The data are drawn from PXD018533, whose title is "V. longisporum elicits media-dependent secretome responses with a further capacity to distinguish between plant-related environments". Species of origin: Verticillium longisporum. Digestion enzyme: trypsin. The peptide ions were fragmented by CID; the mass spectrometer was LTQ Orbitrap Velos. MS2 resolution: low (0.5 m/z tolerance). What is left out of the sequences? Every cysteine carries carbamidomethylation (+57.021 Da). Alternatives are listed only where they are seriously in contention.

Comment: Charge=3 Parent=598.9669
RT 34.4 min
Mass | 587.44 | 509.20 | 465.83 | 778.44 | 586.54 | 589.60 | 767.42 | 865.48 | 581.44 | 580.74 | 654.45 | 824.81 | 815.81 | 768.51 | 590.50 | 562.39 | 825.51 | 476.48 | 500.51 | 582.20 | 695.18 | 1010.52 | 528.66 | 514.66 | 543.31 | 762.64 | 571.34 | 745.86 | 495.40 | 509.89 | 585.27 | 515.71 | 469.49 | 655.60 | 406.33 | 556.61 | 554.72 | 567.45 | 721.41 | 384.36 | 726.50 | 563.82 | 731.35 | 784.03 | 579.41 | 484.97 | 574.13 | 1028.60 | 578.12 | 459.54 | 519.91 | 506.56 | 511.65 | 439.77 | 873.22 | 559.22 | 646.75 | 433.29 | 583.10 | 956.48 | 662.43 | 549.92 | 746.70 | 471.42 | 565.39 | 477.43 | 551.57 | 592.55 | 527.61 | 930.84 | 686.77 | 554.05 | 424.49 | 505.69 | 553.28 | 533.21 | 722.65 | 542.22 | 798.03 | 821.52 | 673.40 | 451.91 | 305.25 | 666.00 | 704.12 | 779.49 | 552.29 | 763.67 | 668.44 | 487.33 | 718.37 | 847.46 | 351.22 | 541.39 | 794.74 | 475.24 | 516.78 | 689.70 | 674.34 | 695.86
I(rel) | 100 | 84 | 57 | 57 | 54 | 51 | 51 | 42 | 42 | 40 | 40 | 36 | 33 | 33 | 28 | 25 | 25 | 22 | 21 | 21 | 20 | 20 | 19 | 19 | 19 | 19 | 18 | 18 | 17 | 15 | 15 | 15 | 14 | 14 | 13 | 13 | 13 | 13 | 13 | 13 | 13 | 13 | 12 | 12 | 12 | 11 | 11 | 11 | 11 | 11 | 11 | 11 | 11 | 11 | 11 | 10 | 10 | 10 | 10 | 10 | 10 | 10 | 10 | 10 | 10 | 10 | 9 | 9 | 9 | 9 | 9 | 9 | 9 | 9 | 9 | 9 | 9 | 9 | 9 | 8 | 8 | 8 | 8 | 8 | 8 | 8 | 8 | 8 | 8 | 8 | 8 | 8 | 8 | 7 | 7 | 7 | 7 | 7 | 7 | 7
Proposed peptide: DRPTLALYSGEDATGTK (almost certain, 99%)
PTMs: none; Precursor error: -0.4 ppm; Matched intensity: 31%; Bond coverage: 10 of 16; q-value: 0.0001; Neutral mass: 1793.879 Da; Order not fixed by the main ion series: D1-R2, P3-A6, D12-A13, G15-T16
Peak identities:
- y3, 305.25
- y4, 406.33
- y6, 592.55
- y7, 721.41
- y8, 778.44
- y9, 865.48
- y9++, 433.29
- y10, 1028.60
- y11++, 571.34
- y15++, 762.64
- b6, 654.45
- b7, 767.42
- b8++, 465.83
- b9++, 509.20
- b16++, 824.81
- y9-H2O, 847.46
- b3-H2O, 351.22
- b5-H2O, 565.39
- b6 isotope, 655.60
- b7 isotope, 768.51
- y8 isotope, 779.49